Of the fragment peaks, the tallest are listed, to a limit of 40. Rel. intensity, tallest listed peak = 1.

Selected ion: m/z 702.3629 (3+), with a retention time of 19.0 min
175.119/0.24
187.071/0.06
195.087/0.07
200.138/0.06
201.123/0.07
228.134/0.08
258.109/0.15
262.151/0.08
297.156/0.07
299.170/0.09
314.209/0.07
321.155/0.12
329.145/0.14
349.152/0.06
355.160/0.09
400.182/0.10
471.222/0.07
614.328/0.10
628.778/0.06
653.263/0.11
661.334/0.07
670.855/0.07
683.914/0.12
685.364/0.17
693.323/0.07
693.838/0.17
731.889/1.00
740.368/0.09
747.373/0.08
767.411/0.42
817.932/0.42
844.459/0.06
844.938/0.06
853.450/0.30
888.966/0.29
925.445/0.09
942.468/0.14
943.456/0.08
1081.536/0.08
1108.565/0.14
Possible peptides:
1. ADAAAATAPAPVPSDRSPVGGAR (confidence 90%)
Modified residues: none; Elemental formula: C88H145N29O31; Theoretical neutral mass: 2104.0661 Da; Mass error: +0.4 ppm; Explained intensity: 57%; Cleavages seen: 8 of 22; Order taken from the database: A1-D2, P9-A22
Annotation: 175.119 is y1, 187.071 is b2, 258.109 is b3, 329.145 is b4, 400.182 is b5, 471.222 is b6, 731.889 is y15²⁺, 767.411 is y16²⁺, 817.932 is y17²⁺, 844.938 is y18-NH3²⁺, 853.450 is y18²⁺, 888.966 is y19²⁺, 1081.536 is y11-NH3

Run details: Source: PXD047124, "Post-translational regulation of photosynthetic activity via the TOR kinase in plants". The sample originates from Nicotiana benthamiana. Sample details: material: leaf. The digesting enzyme was trypsin. Note that the data were acquired on Q Exactive with HCD fragmentation.